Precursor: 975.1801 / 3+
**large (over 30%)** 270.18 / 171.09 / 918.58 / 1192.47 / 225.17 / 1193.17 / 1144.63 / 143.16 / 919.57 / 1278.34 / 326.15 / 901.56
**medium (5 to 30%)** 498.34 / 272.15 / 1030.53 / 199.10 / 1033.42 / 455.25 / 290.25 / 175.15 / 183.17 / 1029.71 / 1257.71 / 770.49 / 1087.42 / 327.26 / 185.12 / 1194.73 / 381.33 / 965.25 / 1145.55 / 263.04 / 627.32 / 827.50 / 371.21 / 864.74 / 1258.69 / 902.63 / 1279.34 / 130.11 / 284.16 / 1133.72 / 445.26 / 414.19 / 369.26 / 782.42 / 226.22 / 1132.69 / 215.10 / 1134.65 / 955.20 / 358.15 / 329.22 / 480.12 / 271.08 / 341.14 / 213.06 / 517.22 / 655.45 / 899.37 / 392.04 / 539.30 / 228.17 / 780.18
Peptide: GLVVGDPLDETVDVSAVINEGEAIRVEK
Assignment confidence: probable, 90%
Other possibilities: none
Monoisotopic mass: 2922.5186 Da
Share of listed intensity explained: 42%
Protein match: Aldehyde Dehydrogenase (MSMEI_2110, I7FAK0)
Protein positions: 316-343
Protein's organism: Mycolicibacterium smegmatis
Neutral mass: 2922.518 Da
Order not fixed by the main ion series: G1-L2, G5-D6, P7-D9, T11-V17, G21-K28
Ion assignments:
m/z 270.18: b3
m/z 171.09: b2
m/z 918.58: y26(3+)
m/z 1192.47: y22(2+)
m/z 1144.63: y10
m/z 143.16: a2
m/z 1278.34: y24(2+)
m/z 901.56: y8
m/z 1030.53: y9
m/z 1029.71: y19(2+)
m/z 1257.71: y11
m/z 965.25: y18(2+)
m/z 1145.55: y10 13C
m/z 827.50: y7-NH3
m/z 1258.69: y11 13C
m/z 902.63: y8 13C
m/z 130.11: y1-NH3
m/z 369.26: b4
m/z 358.15: y3-NH3 or y6(2+)

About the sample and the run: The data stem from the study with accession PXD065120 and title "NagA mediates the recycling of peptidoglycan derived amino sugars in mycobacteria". The sample was taken from Mycolicibacterium smegmatis. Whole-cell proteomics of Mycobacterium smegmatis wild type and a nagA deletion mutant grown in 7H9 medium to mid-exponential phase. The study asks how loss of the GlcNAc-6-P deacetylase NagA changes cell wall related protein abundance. Sample details: material: whole cells; medium: Middlebrook 7H9; time: mid-exponential phase (OD600 0.8); genotype: nagA deletion mutant. Peptides were generated by digestion with trypsin. Recorded on Orbitrap Fusion. Expect fragment mass errors of up to 0.5 m/z.